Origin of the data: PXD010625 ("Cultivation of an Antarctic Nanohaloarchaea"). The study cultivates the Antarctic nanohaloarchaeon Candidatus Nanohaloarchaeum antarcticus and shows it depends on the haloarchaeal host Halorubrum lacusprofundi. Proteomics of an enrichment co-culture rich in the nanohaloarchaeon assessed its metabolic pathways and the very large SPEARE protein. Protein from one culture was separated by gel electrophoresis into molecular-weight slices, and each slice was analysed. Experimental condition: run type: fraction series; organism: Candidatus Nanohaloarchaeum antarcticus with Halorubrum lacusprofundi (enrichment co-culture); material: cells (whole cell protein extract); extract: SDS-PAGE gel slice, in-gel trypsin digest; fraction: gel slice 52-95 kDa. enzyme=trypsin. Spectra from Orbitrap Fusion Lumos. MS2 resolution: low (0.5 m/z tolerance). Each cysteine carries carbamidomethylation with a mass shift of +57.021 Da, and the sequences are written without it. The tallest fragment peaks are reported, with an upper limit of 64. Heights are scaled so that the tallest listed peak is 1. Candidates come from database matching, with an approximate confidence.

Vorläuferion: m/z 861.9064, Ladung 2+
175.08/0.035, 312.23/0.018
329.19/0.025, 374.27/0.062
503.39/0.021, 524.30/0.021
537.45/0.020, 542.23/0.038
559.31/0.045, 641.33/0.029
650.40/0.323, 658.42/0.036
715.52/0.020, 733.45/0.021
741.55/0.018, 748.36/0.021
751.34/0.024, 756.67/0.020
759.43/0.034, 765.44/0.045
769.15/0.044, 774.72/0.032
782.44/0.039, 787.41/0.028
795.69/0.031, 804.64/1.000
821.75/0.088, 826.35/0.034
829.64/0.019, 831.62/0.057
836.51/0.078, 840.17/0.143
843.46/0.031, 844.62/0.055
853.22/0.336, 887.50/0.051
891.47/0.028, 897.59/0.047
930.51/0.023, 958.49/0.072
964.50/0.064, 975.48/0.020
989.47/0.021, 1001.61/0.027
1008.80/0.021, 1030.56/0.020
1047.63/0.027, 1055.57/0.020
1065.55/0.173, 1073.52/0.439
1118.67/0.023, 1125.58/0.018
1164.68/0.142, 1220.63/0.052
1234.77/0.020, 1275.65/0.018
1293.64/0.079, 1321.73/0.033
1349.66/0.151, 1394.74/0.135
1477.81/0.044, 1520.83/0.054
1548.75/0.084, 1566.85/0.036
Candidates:
1) DGRTEVTQADFEQAR, probability 99%
Modifications: none | Monoisotopic mass: 1721.7969 Da | Mass error: +0.8 ppm | Cleavages seen: 13 of 14 | Order not fixed by the main ion series: G2-R3
Assigned peaks: {"y1": 175.08, "b3-NH3": 312.23, "b3": 329.19, "y3": 374.27, "y4": 503.39, "b5-NH3": 542.23, "b5": 559.31, "b6-NH3": 641.33, "y5": 650.40, "b6": 658.42, "y6-NH3": 748.36, "b7": 759.43, "y6": 765.44, "y14++": 804.64, "y7": 836.51, "precursor-H2O++": 853.22, "b8": 887.50, "a9": 930.51, "b9": 958.49, "y8": 964.50, "y9-H2O": 1047.63, "b10-H2O": 1055.57, "y9": 1065.55, "b10": 1073.52, "y10": 1164.68, "b11": 1220.63, "y11-H2O": 1275.65, "y11": 1293.64, "a12": 1321.73, "b12": 1349.66, "y12": 1394.74, "b13": 1477.81, "a14": 1520.83, "b14": 1548.75}